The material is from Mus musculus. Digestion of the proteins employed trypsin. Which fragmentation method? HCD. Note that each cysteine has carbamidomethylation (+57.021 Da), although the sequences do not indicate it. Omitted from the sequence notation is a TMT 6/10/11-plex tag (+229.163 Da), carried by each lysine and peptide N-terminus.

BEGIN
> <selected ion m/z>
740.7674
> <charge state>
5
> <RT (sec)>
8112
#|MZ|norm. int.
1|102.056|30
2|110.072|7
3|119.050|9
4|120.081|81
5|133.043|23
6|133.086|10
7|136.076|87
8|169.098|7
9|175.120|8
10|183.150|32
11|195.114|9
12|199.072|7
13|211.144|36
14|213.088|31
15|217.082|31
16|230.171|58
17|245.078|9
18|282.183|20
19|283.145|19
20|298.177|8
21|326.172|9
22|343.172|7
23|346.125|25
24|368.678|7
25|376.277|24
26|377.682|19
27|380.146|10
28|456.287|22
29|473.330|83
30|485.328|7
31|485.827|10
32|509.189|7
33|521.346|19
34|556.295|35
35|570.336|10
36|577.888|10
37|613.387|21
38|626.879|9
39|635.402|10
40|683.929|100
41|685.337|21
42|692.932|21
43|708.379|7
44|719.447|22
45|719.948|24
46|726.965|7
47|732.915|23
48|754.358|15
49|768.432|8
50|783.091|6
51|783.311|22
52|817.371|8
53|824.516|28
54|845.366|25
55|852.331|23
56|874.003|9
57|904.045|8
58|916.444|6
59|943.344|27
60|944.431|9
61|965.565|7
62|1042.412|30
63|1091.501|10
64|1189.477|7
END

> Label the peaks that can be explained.
376.277: y1 | 473.330: y2 | 570.336: y6++ | 626.879: y7++ | 732.915: y9++ | 768.432: y10++ | 783.311: b5 | 943.344: b6 | 1042.412: b7 | 1189.477: b8 | 613.387: y4-H3PO4 | 485.827: y5-H3PO4++ | 521.346: y6-H3PO4++ | 577.888: y7-H3PO4++ | 635.402: y8-H3PO4++ | 683.929: y9-H3PO4++ | 719.447: y10-H3PO4++ | 824.516: y12-H3PO4++ | 556.295: b4-H3PO4 | 685.337: b5-H3PO4 | 845.366: b6-H3PO4 | 944.431: b7-H3PO4 | 1091.501: b8-H3PO4 | 169.098: int AP | 183.150: int PL-CO | 199.072: int TD-H2O | 211.144: int PL | 213.088: int PD | 217.082: int TD | 245.078: int DE | 282.183: int PLA | 298.177: int SPL | 326.172: int PDL | 346.125: int TDE | 380.146: int YTD | 509.189: int YTDE | 102.056: immonium E | 120.081: immonium F | 133.043: immonium C(cam) | 136.076: immonium Y | 230.171: intact tag | 719.948: y10-H3PO4++ isotope

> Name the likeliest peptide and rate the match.
AGS[+79.9663]EECVFYTDEVASPLAPDLAKAS[+79.9663]PK
Est. probability: 99%

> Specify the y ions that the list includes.
y1, y2, y6, y7, y9 and y10.

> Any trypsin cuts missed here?
Missed after K23; count 1.